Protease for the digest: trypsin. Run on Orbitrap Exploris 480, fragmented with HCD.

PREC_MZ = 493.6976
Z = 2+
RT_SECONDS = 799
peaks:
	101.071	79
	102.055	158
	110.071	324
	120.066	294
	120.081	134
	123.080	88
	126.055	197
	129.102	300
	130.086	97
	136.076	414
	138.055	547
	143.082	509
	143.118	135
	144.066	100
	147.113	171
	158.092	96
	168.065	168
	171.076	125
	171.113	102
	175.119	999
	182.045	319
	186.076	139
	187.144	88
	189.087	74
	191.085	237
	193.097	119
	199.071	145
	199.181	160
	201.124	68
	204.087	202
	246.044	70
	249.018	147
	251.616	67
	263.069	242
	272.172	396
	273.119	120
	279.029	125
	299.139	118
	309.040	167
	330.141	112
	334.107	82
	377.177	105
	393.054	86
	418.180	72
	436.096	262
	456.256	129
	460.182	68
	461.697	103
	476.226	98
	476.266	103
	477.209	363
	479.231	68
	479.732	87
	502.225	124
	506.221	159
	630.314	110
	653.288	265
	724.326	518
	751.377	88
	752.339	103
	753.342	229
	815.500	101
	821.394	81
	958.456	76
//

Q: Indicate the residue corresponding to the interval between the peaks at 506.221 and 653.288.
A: The separation is 147.067, consistent with phenylalanine (F) at residue mass 147.068.

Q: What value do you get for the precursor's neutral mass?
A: It comes to 985.381 Da, via (m/z − 1.00728) × 2.

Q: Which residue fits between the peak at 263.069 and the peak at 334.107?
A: The separation is 71.038, consistent with alanine (A) at residue mass 71.037.

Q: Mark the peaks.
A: 175.12 [y1]; 377.18 [y3]; 506.22 [y4]; 653.29 [y5]; 724.33 [y6]; 263.07 [b2]; 334.11 [b3]; 158.09 [y1-NH3]; 273.12 [y2-NH3]; 199.07 [b2-CH4SO]; 461.70 [parent-CH4SO 2+]; 102.06 [imm E]; 120.08 [imm F]

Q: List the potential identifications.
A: DM[Oxidation]AFESDR, 0.99